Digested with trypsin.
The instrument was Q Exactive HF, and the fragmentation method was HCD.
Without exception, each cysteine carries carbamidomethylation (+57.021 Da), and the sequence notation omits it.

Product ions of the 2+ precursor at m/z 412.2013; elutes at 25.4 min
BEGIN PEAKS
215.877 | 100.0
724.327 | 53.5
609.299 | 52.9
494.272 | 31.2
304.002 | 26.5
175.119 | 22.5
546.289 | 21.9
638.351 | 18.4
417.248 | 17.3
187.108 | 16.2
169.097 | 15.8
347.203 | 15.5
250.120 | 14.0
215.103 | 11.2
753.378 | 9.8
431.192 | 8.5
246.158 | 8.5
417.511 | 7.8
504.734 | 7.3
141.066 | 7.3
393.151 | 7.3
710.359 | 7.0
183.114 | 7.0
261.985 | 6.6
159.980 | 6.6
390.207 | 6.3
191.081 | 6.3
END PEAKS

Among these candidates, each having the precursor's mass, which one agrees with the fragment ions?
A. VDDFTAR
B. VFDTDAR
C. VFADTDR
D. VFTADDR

VDDFTAR, candidate A. Matches among the b and y ions: 7 for A, 3 for B, 2 for C and 2 for D.

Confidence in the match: very strong, 99%
Peak identities:
175.119  y1
187.108  a2
215.103  b2
246.158  y2
347.203  y3
494.272  y4
609.299  y5
724.327  y6